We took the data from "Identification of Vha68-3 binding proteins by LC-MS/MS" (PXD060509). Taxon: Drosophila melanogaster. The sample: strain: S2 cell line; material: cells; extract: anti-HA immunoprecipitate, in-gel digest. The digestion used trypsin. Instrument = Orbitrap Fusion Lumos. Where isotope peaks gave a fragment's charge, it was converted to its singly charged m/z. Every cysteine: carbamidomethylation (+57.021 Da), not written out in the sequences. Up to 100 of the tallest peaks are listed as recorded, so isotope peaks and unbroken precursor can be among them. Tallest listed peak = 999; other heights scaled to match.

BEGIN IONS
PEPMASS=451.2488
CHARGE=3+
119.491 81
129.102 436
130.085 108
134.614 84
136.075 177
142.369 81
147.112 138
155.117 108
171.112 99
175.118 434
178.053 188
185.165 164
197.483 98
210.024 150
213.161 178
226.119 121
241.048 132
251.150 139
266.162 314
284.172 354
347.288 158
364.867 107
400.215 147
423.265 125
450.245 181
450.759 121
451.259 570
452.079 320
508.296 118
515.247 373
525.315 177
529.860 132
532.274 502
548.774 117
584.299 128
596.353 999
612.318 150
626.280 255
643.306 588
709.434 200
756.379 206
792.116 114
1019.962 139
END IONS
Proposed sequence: KAAEDQLAQIHK
Certainty: 99%
Formula: C58H98N18O19; Precursor error: -0.7 ppm; Bond coverage: 8 of 11; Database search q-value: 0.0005; Protein: GH01576p (msk, Q86NK4); Location: 22-33; Observed mass: 1350.725 Da
Peak identities: y1 (147.11); y2 (284.17); y4 (525.32); y5 (596.35); y6 (709.43); y11++ (612.32); b4 (400.22); b5 (515.25); b6 (643.31); b7 (756.38); y1-H2O (129.10); y1-NH3 (130.09); y2-H2O (266.16); y4-NH3 (508.30); y9-H2O++ (532.27); b6-NH3 (626.28); int(IH) (251.15); int(AQIH) (450.25)